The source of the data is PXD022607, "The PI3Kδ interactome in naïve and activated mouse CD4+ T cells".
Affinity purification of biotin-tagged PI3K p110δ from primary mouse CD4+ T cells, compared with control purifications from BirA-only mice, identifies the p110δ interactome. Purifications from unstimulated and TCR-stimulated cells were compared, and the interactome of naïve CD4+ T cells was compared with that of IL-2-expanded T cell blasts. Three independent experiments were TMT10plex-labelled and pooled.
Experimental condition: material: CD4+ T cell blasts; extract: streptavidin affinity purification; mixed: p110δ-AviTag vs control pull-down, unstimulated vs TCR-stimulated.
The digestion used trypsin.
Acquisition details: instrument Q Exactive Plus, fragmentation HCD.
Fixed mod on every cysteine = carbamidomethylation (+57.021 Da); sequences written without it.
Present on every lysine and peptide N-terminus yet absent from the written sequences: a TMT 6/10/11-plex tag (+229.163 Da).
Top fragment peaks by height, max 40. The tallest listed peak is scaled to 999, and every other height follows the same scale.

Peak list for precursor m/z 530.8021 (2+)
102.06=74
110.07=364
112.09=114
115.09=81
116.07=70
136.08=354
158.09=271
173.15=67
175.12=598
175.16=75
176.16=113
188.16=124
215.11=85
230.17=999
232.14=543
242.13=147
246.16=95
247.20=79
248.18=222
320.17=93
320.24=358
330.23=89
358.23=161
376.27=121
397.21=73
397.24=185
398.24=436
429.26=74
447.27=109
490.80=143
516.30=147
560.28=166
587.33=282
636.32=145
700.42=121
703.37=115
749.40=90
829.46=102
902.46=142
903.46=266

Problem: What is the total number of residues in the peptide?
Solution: Peptide length = 8 residues.

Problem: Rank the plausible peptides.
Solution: QASALEGR (confidence 90%)

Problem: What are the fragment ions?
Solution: 175.12 [y1+]; 232.14 [y2+]; 703.37 [y7+]; 358.23 [b1+]; 429.26 [b2+]; 516.30 [b3+]; 587.33 [b4+]; 700.42 [b5+]; 829.46 [b6+]; 158.09 [y1-NH3+]; 215.11 [y2-NH3+]; 330.23 [a1+]; 102.06 [imm(E)]; 112.09 [imm(R-NH3)]; 230.17 [whole tag]

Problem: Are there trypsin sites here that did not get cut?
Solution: Missed sites: 0.

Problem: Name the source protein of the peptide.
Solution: Exosome complex exonuclease RRP44 (Dis3, Q9CSH3), residues 389 to 396.